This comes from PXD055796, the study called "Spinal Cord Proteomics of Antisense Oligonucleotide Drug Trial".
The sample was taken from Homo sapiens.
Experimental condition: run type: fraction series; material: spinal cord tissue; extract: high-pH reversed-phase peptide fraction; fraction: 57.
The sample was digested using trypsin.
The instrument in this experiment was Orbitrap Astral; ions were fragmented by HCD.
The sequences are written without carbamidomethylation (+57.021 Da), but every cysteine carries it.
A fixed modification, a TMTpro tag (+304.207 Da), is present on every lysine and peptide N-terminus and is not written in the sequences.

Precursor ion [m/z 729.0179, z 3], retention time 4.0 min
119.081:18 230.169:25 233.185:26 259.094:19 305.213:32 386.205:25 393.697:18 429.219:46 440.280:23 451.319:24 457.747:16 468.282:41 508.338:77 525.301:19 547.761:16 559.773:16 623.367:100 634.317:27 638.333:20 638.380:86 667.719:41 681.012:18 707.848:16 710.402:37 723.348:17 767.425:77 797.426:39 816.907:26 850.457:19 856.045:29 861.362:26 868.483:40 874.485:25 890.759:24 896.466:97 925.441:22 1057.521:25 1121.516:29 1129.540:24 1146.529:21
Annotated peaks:
451.319,y1
508.338,y2
623.367,y3
710.402,y4
797.426,y5
868.483,y6
1129.540,y8
468.282,b1
525.301,b2
638.380,b3
767.425,b4
896.466,b5
850.457,y6-H2O
440.280,a1
723.348,precursor-NH3 3+
259.094,internal EE
305.213,whole tag
Peptide call: YGLEECTCASSDGK, 99%
Calculated mass: 2184.0324 Da
Precursor error: -0.2 ppm
Bonds covered: 12 of 13
Species: Homo sapiens
Measured neutral mass: 2184.032 Da
Order taken from the database: T7-C8